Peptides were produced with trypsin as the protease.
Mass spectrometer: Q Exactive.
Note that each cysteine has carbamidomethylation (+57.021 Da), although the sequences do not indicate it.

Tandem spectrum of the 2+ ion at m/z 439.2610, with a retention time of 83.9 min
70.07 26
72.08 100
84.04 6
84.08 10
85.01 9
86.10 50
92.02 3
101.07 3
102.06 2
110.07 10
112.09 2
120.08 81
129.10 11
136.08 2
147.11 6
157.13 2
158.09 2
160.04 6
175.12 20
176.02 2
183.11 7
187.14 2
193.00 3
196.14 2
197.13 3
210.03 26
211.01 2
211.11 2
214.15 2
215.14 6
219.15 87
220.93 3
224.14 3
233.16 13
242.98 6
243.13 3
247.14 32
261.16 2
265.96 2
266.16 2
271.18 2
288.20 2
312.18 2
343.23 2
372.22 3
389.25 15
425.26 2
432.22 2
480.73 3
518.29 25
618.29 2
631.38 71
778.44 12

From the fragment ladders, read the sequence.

The 2+ precursor at m/z 439.2610 corresponds to a neutral mass of 876.507 Da.

y-ion ladder, read starting at the C-terminus, from H2O plus a proton (19.018):
y1 175.12: +156.10 = R
y2 288.20: +113.08 = L/I
y3 389.25: +101.05 = T
y4 518.29: +129.04 = E
y5 631.38: +113.09 = L/I
y6 778.44: +147.06 = F
Remaining mass between the last y ion and MH+: 99.07 = V

The matched sequence, VFLETLR, has a theoretical mass of 876.507 Da. The ladders do not distinguish L from I.

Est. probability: 99%
Assignments: 175.12 is y1 +R, 288.20 is y2 +L, 389.25 is y3 +T, 518.29 is y4 +E, 631.38 is y5 +L, 778.44 is y6 +F, 247.14 is b2 +VF, 158.09 is y1-17, 271.18 is y2-17, 372.22 is y3-17, 219.15 is a2, 187.14 is internal TL-28, 197.13 is internal TL-18, 215.14 is internal TL, 233.16 is internal FL-28, 243.13 is internal LE, 261.16 is internal FL, 72.08 is imm(V), 84.04 is imm(E-18), 86.10 is imm(L/I), 102.06 is imm(E), 112.09 is imm(R-17), 120.08 is imm(F)